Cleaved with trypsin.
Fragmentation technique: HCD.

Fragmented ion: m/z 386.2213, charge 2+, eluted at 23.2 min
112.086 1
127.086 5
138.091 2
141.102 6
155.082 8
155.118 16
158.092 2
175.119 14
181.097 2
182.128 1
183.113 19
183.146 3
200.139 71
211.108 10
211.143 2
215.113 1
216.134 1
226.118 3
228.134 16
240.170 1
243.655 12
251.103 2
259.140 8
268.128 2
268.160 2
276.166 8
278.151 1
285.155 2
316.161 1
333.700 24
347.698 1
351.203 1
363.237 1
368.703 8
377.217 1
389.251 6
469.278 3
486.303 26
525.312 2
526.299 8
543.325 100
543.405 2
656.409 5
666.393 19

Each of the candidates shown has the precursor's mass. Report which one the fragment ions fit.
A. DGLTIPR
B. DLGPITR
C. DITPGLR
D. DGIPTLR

B = DLGPITR.

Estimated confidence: 99%
Fragment matches:
175.119  y(1)
276.166  y(2)
389.251  y(3)
486.303  y(4)
243.655  y(4)^2+
543.325  y(5)
656.409  y(6)
158.092  y(1)-NH3
259.140  y(2)-NH3
469.278  y(4)-NH3
525.312  y(5)-H2O
526.299  y(5)-NH3
211.108  b(2)-H2O
268.128  b(3)-H2O
377.217  p-H2O^2+
127.086  int GP-CO
155.082  int GP
211.143  int PI
112.086  imm. R-NH3